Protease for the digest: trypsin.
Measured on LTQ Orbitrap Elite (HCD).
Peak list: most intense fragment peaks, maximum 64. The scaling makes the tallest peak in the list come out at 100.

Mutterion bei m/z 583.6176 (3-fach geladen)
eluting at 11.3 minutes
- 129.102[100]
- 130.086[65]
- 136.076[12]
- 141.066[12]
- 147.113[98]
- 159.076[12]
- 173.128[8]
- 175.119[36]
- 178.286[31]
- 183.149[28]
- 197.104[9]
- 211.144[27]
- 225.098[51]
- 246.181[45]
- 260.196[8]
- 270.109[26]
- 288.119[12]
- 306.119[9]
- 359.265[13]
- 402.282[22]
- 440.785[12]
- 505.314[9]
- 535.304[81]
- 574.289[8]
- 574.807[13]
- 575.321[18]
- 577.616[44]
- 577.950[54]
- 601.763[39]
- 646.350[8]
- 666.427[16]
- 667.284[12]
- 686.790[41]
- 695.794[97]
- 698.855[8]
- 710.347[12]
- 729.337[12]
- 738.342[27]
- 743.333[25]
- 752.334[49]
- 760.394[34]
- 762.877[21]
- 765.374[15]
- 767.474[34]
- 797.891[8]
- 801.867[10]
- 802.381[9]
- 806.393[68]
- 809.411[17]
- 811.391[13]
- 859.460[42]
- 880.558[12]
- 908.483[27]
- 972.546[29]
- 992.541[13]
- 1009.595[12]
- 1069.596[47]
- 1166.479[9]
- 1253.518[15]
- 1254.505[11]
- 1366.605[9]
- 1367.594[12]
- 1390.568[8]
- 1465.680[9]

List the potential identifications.
HSETFTRDNNMGLVK - 99%

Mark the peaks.
129.102: y1-H2O, 130.086: y1-NH3, 147.113: y1, 197.104: a2, 225.098: b2, 246.181: y2, 359.265: y3, 577.616: prec-H2O³⁺, 577.950: prec-H2O³⁺ iso1, 601.763: b10²⁺, 667.284: b11²⁺, 686.790: b12-H2O²⁺, 695.794: b12²⁺, 743.333: b13-H2O²⁺, 752.334: b13²⁺, 762.877: y13²⁺, 801.867: b14²⁺, 806.393: y14²⁺, 1390.568: b12

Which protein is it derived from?
COP9 signalosome complex subunit 3 (Cops3, O88543), residues 282 to 296 (other genes whose proteins hold it: 1).

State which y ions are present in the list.
y1, y2, y3, y13 and y14.